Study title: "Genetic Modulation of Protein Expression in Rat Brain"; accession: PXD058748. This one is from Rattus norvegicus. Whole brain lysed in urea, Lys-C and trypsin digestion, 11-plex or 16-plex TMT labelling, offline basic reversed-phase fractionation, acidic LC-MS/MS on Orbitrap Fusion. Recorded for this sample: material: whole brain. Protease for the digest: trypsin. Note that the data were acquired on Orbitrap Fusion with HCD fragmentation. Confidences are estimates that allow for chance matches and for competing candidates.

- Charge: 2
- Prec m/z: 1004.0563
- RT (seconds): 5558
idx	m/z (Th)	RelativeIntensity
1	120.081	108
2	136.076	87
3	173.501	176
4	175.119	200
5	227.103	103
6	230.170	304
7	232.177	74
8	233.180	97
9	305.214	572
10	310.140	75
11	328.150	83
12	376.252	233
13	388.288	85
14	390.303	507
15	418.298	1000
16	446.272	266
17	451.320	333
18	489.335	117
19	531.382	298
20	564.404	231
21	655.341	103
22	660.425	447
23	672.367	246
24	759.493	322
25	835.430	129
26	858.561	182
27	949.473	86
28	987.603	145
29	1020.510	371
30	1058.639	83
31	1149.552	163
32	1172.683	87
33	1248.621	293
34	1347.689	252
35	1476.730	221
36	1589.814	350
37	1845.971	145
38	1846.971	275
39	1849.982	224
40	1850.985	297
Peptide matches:
  (tmtpro)-IIEVVEANYPETLGR - 99%
Mods: a TMTpro tag on the N-terminus
Intensity explained: 71%
Cleavages seen: 11 of 14
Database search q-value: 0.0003
Protein match: SEC14-like protein 1 (Sec14l1, A6HL08)
Residues: 418-432
Residues whose order the peaks leave open: P10-E11, T12-G14
Peaks accounted for:
mz,ion
136.076,Imm-Y
175.119,y1
227.103,int PE
305.214,cleaved tag
310.140,int PET-H2O
328.150,int PET
390.303,a1
418.298,b1
446.272,y4
531.382,b2
655.341,y6-NH3
660.425,b3
672.367,y6
759.493,b4
835.430,y7
858.561,b5
949.473,y8
987.603,b6
1020.510,y9
1058.639,b7
1149.552,y10
1172.683,b8
1248.621,y11
1347.689,y12
1476.730,y13
1589.814,y14